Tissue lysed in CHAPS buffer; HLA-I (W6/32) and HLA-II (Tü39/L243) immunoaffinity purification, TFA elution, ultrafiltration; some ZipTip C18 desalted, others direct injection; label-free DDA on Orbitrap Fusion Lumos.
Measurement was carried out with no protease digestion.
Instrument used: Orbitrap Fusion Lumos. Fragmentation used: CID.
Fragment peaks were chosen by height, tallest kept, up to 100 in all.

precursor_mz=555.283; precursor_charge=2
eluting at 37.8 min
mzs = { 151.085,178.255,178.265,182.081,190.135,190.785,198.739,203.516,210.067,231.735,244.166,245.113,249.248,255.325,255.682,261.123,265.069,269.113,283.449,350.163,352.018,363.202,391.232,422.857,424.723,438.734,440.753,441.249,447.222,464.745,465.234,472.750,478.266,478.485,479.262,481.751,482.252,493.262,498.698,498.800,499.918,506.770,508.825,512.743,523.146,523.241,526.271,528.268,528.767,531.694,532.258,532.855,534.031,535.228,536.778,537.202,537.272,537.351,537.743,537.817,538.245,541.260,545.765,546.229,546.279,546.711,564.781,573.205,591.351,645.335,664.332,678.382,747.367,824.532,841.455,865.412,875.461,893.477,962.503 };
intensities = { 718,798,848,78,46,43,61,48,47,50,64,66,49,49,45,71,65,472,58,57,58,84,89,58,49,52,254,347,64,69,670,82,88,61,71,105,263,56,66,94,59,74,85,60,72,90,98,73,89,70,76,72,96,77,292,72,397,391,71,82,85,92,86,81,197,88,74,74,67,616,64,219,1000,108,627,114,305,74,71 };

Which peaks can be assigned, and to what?
  182.081 y1 +Y
  269.113 y2 +S
  465.234 y4 +PV
  747.367 y7 +PGQ
  875.461 y8 +K
  481.751 y9(2+) +S
  363.202 b3 +FSK
  645.335 b6 +PGQ
  841.455 b8 +PV
  464.745 b9(2+) +S
  447.222 y4-H2O
  472.750 y9-H2O(2+)
  546.279 precursor-H2O(2+)
  479.262 internal PGQPV

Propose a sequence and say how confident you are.
FSKPGQPVSY, 99%

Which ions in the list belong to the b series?
b3, b6, b8 and b9.

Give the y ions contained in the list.
y1, y2, y4, y7, y8 and y9.

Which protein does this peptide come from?
Nucleosome assembly protein 1-like 3 (NAP1L3, Q99457), residues 347 to 356.

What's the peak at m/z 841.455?
That's b8 at m/z 841.455, in other words the first 8 residues (FSKPGQPV), charge 1+.